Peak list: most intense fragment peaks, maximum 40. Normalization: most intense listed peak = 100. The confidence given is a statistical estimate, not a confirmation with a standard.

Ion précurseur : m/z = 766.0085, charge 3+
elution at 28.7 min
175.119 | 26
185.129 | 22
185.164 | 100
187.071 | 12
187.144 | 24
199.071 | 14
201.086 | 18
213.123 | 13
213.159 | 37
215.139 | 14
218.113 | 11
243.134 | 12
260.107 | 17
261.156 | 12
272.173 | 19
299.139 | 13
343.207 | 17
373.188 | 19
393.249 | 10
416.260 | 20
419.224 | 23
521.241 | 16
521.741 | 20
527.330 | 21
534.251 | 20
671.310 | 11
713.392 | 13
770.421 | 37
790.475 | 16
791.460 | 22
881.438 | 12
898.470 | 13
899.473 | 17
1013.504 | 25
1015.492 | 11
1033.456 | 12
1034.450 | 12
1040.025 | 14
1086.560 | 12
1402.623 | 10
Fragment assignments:
261.156 → y3
419.224 → y5
534.251 → y6
671.310 → y7
Match: IIPQFM[+15.9949]C[+57.0215]QGGDFTNHN[+0.9840]GTGGK
Confidence in the match: 0.85
Elemental formula: C97H146N28O33S2
Error: -0.5 ppm
Protein match: Peptidyl-prolyl cis-trans isomerase E (PPIE, Q9UNP9)
Protein positions: 192-212
Species: Homo sapiens
Precursor neutral mass: 2295.004 Da

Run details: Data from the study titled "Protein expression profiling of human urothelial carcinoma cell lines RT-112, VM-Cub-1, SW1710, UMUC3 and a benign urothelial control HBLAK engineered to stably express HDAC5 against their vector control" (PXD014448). Organism(s): Homo sapiens. The study examines how stable lentiviral overexpression of HDAC5 changes the proteome of four urothelial carcinoma cell lines (RT112, VM-Cub-1, SW1710, UM-UC-3), each compared with its vector-only control. A benign immortalized urothelial cell line (HBLAK) with vector only was included as a non-cancerous reference. Sample conditions: strain: UM-UC-3; material: cultured cells; genotype: empty vector control; health: urothelial carcinoma; medium: DMEM GlutaMAX with 10% fetal calf serum. Cleaved with trypsin. Setup: Q Exactive, HCD.